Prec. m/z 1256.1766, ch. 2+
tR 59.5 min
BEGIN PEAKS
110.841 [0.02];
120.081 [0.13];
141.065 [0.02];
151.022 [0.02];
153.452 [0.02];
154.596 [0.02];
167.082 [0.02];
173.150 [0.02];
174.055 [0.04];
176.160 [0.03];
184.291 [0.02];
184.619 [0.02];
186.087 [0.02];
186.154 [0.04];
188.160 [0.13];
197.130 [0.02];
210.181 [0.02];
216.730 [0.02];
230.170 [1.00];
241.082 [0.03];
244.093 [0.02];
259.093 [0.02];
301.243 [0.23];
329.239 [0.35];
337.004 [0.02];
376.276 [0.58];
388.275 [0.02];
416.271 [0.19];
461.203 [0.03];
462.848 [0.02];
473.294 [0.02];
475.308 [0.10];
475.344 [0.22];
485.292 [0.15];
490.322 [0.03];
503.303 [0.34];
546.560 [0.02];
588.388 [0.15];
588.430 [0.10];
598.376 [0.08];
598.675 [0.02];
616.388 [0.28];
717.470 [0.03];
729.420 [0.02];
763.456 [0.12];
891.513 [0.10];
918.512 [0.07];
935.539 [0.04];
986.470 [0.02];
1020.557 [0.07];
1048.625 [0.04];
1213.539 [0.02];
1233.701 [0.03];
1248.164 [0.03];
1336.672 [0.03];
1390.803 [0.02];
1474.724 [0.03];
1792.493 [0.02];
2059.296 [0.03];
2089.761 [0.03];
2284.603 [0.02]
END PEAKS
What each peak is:
* 120.08 = Imm-F
* 186.09 = internal GQ
* 230.17 = intact tag
* 241.08 = internal EE-H2O
* 259.09 = internal EE
* 301.24 = a1
* 329.24 = b1
* 376.28 = y1
* 388.28 = a2
* 416.27 = b2
* 461.20 = internal IW[Dioxidation]E
* 475.31 = a3
* 475.34 = y2
* 485.29 = b3-H2O
* 503.30 = b3
* 588.39 = a4
* 588.43 = y3
* 598.38 = b4-H2O
* 616.39 = b4
* 717.47 = y4
* 763.46 = b5
* 891.51 = b6
* 918.51 = y5-NH3
* 935.54 = y5
* 1020.56 = b7
* 1048.63 = y6
* 1233.70 = y8
Best candidate: [TMT6plex]-VSSIFQEEEGQIW[Dioxidation]ELVK[TMT6plex] - fairly confident
Modified residues: a TMT 6/10/11-plex tag on the N-terminus, dioxidation on W13 and a TMT 6/10/11-plex tag on K17
Elemental formula: C108[13C]8H181N23[15N]2O36
Calculated monoisotopic mass: 2510.3310 Da
Matched intensity: 84%
Bonds covered: 14 of 16
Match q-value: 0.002
Order taken from the database: G10-Q11

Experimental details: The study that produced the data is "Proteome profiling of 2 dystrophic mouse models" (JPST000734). The biological source of the sample is Mus musculus. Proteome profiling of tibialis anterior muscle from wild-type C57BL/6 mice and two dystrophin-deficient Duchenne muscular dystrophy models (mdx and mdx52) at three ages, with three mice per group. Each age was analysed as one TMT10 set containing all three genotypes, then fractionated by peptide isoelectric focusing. The sample: strain: C57BL/6 background; material: tibialis anterior muscle; health: mixed: healthy and Duchenne muscular dystrophy models; time: 80 weeks of age; multiplexed genotypes: wild type, mdx, mdx52 (3 mice each); fraction: IEF fraction 31. Proteins were subjected to digestion with trypsin. Spectra from Q Exactive, fragmentation method HCD.